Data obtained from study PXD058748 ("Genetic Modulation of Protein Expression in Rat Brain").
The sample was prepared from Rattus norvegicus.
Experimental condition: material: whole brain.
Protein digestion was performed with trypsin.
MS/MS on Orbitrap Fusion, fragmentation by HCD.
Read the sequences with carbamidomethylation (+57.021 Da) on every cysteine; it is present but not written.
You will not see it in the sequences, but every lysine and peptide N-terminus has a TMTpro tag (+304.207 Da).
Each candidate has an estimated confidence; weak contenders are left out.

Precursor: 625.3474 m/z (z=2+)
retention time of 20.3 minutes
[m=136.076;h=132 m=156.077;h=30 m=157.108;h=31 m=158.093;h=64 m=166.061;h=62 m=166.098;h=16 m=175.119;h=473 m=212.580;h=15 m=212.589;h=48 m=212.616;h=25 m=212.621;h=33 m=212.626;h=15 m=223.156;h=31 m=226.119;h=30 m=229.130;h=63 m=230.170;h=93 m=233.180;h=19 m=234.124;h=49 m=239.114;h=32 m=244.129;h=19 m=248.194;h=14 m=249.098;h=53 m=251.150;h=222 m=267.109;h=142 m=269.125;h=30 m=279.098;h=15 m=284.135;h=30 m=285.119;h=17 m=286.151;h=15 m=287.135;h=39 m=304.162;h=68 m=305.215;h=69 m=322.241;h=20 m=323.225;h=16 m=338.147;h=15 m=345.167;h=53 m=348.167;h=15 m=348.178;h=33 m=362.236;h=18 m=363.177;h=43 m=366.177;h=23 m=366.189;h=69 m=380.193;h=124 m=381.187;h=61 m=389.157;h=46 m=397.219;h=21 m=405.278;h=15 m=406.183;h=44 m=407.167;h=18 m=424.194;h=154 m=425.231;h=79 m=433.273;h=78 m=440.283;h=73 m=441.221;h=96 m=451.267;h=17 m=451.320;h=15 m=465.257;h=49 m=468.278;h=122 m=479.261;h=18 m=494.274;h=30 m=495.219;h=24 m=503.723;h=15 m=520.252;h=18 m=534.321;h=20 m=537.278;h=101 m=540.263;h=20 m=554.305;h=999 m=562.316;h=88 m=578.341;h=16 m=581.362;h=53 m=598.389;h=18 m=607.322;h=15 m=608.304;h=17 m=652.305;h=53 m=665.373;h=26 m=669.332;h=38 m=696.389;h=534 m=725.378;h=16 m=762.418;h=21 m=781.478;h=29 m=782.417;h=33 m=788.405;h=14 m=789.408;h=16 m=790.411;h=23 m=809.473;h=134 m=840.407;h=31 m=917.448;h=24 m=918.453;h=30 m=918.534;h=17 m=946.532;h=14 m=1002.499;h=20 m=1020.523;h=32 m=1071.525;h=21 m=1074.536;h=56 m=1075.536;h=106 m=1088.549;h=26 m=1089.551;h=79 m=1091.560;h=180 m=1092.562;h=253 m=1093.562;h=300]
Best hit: YLDIHER - 98%
Elemental formula: C50[13C]7H89N13[15N]2O16
Calculated monoisotopic mass: 1248.6787 Da
Matched intensity: 58%
Backbone bonds with an ion: 6 of 6
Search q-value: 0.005
Protein: Mitochondrial import inner membrane translocase subunit Tim10 (Timm10, P62074)
Species: Rattus norvegicus
Order not shown by the fragments: none
Explained peaks: y1 (175.12), y2 (304.16), y3 (441.22), y4 (554.31), y5 (669.33), y6 (782.42), b1 (468.28), b2 (581.36), b3 (696.39), b4 (809.47), b5 (946.53), y1-H2O (157.11), y1-NH3 (158.09), y2-H2O (286.15), y2-NH3 (287.14), y3-NH3 (424.19), y4-NH3 (537.28), y5-NH3 (652.31), a1 (440.28), a4 (781.48), a5 (918.53), internal-IH-CO (223.16), internal-HE-CO (239.11), internal-HE-H2O (249.10), internal-IH (251.15), internal-HE (267.11), internal-DIH (366.18), internal-IHE (380.19), internal-LDIH (479.26), internal-DIHE (495.22), immonium Y (136.08), whole tag (305.22)